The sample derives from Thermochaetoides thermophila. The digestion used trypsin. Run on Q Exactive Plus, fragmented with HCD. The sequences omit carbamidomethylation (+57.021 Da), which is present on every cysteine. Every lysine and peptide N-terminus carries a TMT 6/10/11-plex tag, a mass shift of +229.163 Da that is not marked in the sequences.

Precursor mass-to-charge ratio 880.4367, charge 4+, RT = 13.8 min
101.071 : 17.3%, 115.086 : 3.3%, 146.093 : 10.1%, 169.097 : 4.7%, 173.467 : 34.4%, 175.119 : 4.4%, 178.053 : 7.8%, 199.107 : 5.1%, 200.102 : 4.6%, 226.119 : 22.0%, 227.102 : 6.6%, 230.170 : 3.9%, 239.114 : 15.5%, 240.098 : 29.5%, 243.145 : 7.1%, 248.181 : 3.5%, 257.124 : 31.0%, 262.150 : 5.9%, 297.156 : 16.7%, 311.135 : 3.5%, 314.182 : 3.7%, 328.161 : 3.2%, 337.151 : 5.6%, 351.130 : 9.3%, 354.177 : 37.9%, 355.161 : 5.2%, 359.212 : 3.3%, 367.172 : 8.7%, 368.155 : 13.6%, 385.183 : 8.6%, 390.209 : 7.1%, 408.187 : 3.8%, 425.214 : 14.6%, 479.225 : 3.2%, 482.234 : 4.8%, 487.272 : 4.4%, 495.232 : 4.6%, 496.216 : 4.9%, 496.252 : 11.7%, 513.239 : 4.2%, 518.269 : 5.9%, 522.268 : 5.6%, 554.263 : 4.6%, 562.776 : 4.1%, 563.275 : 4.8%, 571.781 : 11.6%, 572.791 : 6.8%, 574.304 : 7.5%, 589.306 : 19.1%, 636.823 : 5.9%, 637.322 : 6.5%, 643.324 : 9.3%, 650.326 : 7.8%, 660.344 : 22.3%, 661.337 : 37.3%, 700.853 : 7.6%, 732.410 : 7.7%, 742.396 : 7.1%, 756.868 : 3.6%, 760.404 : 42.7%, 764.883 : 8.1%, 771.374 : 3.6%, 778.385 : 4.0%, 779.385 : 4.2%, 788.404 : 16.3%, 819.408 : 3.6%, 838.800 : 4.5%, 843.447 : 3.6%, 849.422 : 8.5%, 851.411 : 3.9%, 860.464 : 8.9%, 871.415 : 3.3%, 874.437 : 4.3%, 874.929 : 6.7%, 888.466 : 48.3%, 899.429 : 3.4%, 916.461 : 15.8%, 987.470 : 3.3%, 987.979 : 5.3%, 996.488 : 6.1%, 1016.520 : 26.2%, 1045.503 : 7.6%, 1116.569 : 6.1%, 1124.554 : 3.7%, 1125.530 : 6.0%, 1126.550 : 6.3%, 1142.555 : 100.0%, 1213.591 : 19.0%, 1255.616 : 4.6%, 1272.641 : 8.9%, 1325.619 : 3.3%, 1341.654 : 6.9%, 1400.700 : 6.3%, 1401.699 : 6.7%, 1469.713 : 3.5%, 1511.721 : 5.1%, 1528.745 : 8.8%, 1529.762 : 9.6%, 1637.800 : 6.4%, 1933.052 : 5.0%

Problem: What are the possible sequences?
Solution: EQSSVQQQQQQPQQPAQQAPEQQAAQQSR
Estimated confidence: very strong

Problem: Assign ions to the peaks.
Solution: [(101.071, "immonium Q"), (169.097, "internal PA"), (175.119, "y1"), (199.107, "internal PE-CO"), (200.102, "internal AQ"), (226.119, "internal QP"), (227.102, "internal PE"), (230.170, "intact tag"), (257.124, "internal QQ"), (262.150, "y2"), (297.156, "internal QPA"), (328.161, "internal AQQ"), (337.151, "internal PEQ-H2O"), (354.177, "internal QQP"), (355.161, "internal PEQ"), (359.212, "b1"), (385.183, "internal QQQ"), (390.209, "y3"), (425.214, "internal QQPA"), (482.234, "internal QQQP"), (487.272, "b2"), (496.252, "internal PAQQA"), (513.239, "internal QQQQ"), (518.269, "y4"), (522.268, "internal PQQPA"), (562.776, "y10-H2O 2+"), (563.275, "y10-NH3 2+"), (571.781, "y10 2+"), (574.304, "b3"), (589.306, "y5"), (643.324, "b4-H2O"), (650.326, "internal PQQPAQ"), (660.344, "y6"), (661.337, "b4"), (732.410, "a5"), (742.396, "b5-H2O"), (760.404, "b5"), (771.374, "y7-NH3"), (788.404, "y7"), (819.408, "y15 2+"), (860.464, "a6"), (874.437, "y16-H2O 2+"), (874.929, "y16-NH3 2+"), (888.466, "b6"), (899.429, "y8-NH3"), (916.461, "y8"), (987.470, "y18-NH3 2+"), (987.979, "y18-NH3 2+ isotope"), (1016.520, "b7"), (1045.503, "y9"), (1124.554, "y10-H2O"), (1125.530, "y10-NH3"), (1142.555, "y10"), (1213.591, "y11"), (1255.616, "b9-NH3"), (1272.641, "b9"), (1341.654, "y12"), (1400.700, "b10"), (1401.699, "b10 isotope"), (1469.713, "y13"), (1511.721, "b11-NH3"), (1528.745, "b11"), (1529.762, "b11 isotope"), (1637.800, "y15")]

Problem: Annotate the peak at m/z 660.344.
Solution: Ion: y6. m/z: 660.344. Corresponds to the last 6 residues (AAQQSR), charge 1+.

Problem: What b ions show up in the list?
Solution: b1, b2, b3, b4, b5, b6, b7, b9, b10 and b11.

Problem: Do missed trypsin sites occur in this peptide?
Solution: No missed sites.

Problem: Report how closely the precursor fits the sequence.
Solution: We calculate m/z 880.4347, so the error is +2.3 ppm.